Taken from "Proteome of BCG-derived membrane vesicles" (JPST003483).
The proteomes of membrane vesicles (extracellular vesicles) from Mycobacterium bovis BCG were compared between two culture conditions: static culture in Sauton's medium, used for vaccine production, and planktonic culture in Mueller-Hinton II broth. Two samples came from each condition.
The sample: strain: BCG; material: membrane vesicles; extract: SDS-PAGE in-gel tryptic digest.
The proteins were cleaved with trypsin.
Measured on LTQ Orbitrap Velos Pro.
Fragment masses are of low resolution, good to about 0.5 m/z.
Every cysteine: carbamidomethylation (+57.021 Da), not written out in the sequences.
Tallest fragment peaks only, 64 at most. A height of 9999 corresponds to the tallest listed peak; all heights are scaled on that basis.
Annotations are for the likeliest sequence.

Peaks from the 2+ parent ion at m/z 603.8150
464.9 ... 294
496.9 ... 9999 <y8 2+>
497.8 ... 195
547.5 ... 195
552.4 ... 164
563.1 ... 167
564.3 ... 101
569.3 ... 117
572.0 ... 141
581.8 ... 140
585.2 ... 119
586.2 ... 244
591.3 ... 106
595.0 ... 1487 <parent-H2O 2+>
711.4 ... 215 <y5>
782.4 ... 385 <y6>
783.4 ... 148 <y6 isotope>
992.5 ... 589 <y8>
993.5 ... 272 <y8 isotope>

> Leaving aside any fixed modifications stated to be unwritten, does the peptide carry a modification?
Yes (oxidation on M6 and oxidation on M8).

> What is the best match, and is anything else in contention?
LTPLAM(+15.99)EM(+15.99)LR (0.99)